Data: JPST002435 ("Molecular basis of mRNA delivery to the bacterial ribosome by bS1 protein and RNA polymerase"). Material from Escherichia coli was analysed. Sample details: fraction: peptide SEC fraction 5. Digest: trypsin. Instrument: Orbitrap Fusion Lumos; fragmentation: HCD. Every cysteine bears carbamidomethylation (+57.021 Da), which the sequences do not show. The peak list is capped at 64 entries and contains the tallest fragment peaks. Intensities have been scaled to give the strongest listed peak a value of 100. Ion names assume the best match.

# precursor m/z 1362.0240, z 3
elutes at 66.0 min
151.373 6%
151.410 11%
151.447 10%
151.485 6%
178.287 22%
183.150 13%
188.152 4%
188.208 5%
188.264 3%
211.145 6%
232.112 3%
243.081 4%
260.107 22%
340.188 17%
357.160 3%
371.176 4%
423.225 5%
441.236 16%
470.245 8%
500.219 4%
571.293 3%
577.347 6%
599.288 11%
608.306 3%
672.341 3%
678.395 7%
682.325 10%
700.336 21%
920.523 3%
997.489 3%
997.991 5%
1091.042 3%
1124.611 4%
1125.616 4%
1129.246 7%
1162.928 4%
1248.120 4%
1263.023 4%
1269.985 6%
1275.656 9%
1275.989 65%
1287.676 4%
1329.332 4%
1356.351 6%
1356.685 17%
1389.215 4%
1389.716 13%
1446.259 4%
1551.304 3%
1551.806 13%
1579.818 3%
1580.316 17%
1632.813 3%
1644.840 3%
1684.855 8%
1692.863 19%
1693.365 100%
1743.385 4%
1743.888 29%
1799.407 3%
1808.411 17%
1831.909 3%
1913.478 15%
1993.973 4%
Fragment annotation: 577.347 [y(4)]; 678.395 [y(5) +T]; 920.523 [y(7) +LE]; 1124.611 [y(9) +GF]; 1287.676 [y(10) +Y]; 1993.973 [y(16)]; 997.489 [y(16)++]; 1389.215 [y(24)++]; 1551.304 [y(27)++ +PNI]; 1579.818 [y(28)++ +G]; 1692.863 [y(30)++ +PE]; 1743.385 [y(31)++ +T]; 1275.656 [y(34)+++ +PIE]; 260.107 [b(2) +VC]; 357.160 [b(3) +P]; 470.245 [b(4) +I]; 599.288 [b(5) +E]; 700.336 [b(6) +T]; 1799.407 [y(32)-NH3++]; 682.325 [b(6)-H2O]; 232.112 [a(2)]; 571.293 [a(5)]; 672.341 [a(6)]; 1356.351 [parent-NH3+++]; 340.188 [internal-PIE]; 371.176 [internal-CPI]; 441.236 [internal-PIET]; 500.219 [internal-CPIE]; 608.306 [internal-PEGPNI]; 997.991 [y(16)++ iso1]; 1125.616 [y(9) iso1]; 1356.685 [parent-NH3+++ iso1]
Suggested sequence: VCPIETPEGPNIGLINSLSVYAQTNEYGFLETPYR(+14.02)K (long shot)